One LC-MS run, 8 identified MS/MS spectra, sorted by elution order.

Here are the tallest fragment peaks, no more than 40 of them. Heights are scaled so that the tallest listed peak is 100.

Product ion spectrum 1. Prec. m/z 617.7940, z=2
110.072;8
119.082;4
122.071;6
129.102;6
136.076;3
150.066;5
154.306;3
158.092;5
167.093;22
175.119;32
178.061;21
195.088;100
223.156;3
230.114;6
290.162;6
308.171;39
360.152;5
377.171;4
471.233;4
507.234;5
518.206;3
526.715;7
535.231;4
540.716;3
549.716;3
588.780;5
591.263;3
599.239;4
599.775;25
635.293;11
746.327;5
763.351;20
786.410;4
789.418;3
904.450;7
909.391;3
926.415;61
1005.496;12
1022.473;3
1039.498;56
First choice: GHLYQQNSMR isolated at M+1
Estimated probability: 0.99
Other candidates: none found
Peaks accounted for:
- 110.072: H immonium
- 136.076: Y immonium
- 158.092: y1-NH3+
- 167.093: a2+
- 175.119: y1+
- 195.088: b2+
- 290.162: b3-H2O+
- 308.171: b3+
- 471.233: b4+
- 507.234: y4+
- 588.780: y9++
- 635.293: y5+
- 746.327: y6-NH3+
- 763.351: y6+
- 909.391: y7-NH3+
- 926.415: y7+
- 1022.473: y8-NH3+
- 1039.498: y8+

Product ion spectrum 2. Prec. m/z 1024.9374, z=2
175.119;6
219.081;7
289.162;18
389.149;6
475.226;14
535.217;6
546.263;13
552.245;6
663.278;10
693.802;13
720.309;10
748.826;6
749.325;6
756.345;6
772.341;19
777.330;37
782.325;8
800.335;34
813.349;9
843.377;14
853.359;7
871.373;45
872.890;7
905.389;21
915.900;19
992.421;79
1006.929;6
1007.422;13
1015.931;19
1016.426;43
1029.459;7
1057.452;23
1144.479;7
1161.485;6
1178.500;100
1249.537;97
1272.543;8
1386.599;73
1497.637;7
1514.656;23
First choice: SMSTQQHAWSQGC(pam)AGENR
Estimated probability: 0.90
Other candidates: none found
Peaks accounted for:
- 175.119: y1+
- 219.081: b2+
- 289.162: y2+
- 389.149: b4-H2O+
- 475.226: y4+
- 535.217: b5+
- 546.263: y5+
- 663.278: b6+
- 693.802: y12++
- 720.309: y6+
- 748.826: y13-H2O++
- 749.325: y13-NH3++
- 772.341: a7+
- 777.330: y7+
- 782.325: b7-H2O+
- 800.335: b7+
- 813.349: y14-NH3++
- 843.377: a8+
- 853.359: b8-H2O+
- 871.373: b8+
- 905.389: y8+
- 915.900: y16++
- 992.421: y9+
- 1015.931: parent-H2O++
- 1016.426: parent-NH3++
- 1029.459: a9+
- 1057.452: b9+
- 1144.479: b10+
- 1178.500: y10+
- 1249.537: y11+
- 1272.543: b11+
- 1386.599: y12+
- 1497.637: y13-NH3+
- 1514.656: y13+

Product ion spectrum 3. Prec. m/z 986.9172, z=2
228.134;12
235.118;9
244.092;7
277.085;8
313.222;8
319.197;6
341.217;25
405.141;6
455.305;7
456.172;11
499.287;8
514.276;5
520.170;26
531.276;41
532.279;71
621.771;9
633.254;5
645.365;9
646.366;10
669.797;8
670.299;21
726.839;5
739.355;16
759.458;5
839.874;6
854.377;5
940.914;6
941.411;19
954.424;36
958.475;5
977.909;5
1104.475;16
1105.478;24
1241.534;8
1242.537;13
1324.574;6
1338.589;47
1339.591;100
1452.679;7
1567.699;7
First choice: M(ox)EQDLPHYSDANFTMR isolated at M+2
Estimated probability: 0.90
Other candidates: none found
Peaks accounted for:
- 277.085: b2+
- 405.141: b3+
- 456.172: b4-CH4SO+
- 520.170: b4+
- 633.254: b5+
- 669.797: y11++
- 670.299: y11++ M+1
- 739.355: y6+
- 854.377: y7+
- 941.411: y8+
- 1104.475: y9+
- 1105.478: y9+ M+1
- 1241.534: y10+
- 1242.537: y10+ M+1
- 1338.589: y11+
- 1339.591: y11+ M+1

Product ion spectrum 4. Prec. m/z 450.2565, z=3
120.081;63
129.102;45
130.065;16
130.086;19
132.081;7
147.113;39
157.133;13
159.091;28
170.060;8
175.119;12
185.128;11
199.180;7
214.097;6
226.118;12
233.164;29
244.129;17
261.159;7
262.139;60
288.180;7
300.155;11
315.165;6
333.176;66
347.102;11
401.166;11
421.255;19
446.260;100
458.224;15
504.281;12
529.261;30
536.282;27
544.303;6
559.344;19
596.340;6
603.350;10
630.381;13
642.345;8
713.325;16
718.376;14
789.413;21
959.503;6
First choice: FIKDVDAILADK isolated at M+1
Estimated probability: 0.99
Other candidates: none found
Peaks accounted for:
- 120.081: F immonium
- 129.102: y1-H2O+
- 130.086: y1-NH3+
- 147.113: y1+
- 157.133: int(AI-CO)
- 185.128: int(AI)
- 233.164: a2+
- 244.129: y2-H2O+
- 261.159: b2+
- 262.139: y2+
- 300.155: int(DAI)
- 315.165: y3-H2O+
- 333.176: y3+
- 401.166: int(DVDA)
- 446.260: y4+
- 458.224: int(KDVD)
- 504.281: b4+
- 544.303: y10++
- 559.344: y5+
- 603.350: b5+
- 630.381: y6+
- 718.376: b6+
- 789.413: b7+
- 959.503: y9+

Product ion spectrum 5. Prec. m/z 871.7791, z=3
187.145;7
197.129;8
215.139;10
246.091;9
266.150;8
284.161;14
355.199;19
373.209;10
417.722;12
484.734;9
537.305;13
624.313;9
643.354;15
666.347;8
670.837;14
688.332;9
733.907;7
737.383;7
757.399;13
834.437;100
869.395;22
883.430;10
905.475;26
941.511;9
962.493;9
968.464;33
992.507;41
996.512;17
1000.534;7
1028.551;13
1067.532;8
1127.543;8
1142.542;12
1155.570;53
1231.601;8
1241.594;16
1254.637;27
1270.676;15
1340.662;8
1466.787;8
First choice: ITSAPGANNGIM(ox)NVVYSAPAEYNLK isolated at M+3
Estimated probability: 0.85
Other candidates: none found
Peaks accounted for:
- 187.145: a2+
- 197.129: b2-H2O+
- 215.139: b2+
- 284.161: b3-H2O+
- 355.199: b4-H2O+
- 373.209: b4+
- 417.722: y7++
- 537.305: y4+
- 666.347: y5+
- 688.332: int(PAEYNL)
- 737.383: y6+
- 834.437: y7+
- 883.430: b10+
- 905.475: y8+
- 992.507: y9+
- 996.512: b11+
- 1155.570: y10+
- 1254.637: y11+

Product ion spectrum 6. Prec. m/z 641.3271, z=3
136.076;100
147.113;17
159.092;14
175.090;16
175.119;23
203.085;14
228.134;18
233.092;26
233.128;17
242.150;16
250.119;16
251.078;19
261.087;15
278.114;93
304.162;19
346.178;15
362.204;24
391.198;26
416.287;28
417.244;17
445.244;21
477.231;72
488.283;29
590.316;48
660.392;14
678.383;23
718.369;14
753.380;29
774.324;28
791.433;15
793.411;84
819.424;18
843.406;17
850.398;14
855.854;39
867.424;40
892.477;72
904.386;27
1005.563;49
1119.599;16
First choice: AMLGIQGGDVLNYIN(deam)SQK
Estimated probability: 0.90
Other candidates: none found
Peaks accounted for:
- 136.076: Y immonium
- 147.113: y1+
- 175.090: a2+
- 203.085: b2+
- 362.204: y3+
- 391.198: int(LNY)
- 477.231: y4+
- 590.316: y5+
- 753.380: y6+
- 843.406: b9+
- 850.398: y7-NH3+
- 867.424: y7+

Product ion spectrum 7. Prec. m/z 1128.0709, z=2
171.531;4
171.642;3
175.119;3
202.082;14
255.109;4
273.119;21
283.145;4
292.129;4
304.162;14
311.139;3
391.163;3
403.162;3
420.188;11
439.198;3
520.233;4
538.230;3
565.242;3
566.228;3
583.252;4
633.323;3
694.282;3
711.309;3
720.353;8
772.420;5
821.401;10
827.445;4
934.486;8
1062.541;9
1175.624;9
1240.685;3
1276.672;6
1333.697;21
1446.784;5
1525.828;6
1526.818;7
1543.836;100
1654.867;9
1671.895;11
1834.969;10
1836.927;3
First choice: NSAFYQPLGTLQLTSLTDER isolated at M+1
Estimated probability: 0.99
Other candidates: none found
Peaks accounted for:
- 175.119: y1+
- 202.082: b2+
- 255.109: b3-H2O+
- 273.119: b3+
- 283.145: int(FY-CO)
- 292.129: int(YQ)
- 304.162: y2+
- 311.139: int(FY)
- 403.162: b4-NH3+
- 420.188: b4+
- 439.198: int(FYQ)
- 520.233: y4+
- 565.242: b5-H2O+
- 566.228: b5-NH3+
- 583.252: b5+
- 633.323: y5+
- 694.282: b6-NH3+
- 711.309: b6+
- 720.353: y6+
- 772.420: y14++
- 821.401: y7+
- 827.445: y15-H2O++
- 934.486: y8+
- 1062.541: y9+
- 1175.624: y10+
- 1276.672: y11+
- 1333.697: y12+
- 1446.784: y13+
- 1525.828: y14-H2O+
- 1526.818: y14-NH3+
- 1543.836: y14+
- 1654.867: y15-NH3+
- 1671.895: y15+
- 1834.969: y16+

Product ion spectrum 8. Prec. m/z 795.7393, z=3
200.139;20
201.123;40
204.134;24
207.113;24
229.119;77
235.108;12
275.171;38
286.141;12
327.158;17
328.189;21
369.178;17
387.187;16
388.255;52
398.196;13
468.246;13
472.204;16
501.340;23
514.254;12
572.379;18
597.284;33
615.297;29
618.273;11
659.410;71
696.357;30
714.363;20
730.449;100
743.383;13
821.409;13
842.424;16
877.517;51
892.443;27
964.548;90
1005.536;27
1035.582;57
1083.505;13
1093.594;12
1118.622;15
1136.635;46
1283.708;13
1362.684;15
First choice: VEVADTVGAGDSFTASFASAILAGK isolated at M+1
Estimated probability: 0.99
Other candidates: none found
Peaks accounted for:
- 201.123: a2+
- 204.134: y2+
- 207.113: int(SF-CO)
- 229.119: b2+
- 235.108: int(SF)
- 275.171: y3+
- 286.141: int(VAD)
- 328.189: b3+
- 387.187: int(VADT)
- 388.255: y4+
- 501.340: y5+
- 514.254: b5+
- 572.379: y6+
- 597.284: b6-H2O+
- 615.297: b6+
- 659.410: y7+
- 696.357: b7-H2O+
- 714.363: b7+
- 730.449: y8+
- 743.383: y15++
- 842.424: b9+
- 877.517: y9+
- 964.548: y10+
- 1035.582: y11+
- 1083.505: b12-H2O+
- 1118.622: y12-H2O+
- 1136.635: y12+
- 1283.708: y13+

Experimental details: This sample is of Segatella baroniae B14 origin. Conditions of this sample: strain: B14; material: cells; medium: M2-B. Enzyme: trypsin. The instrument was Q Exactive HF, and the fragmentation method was HCD.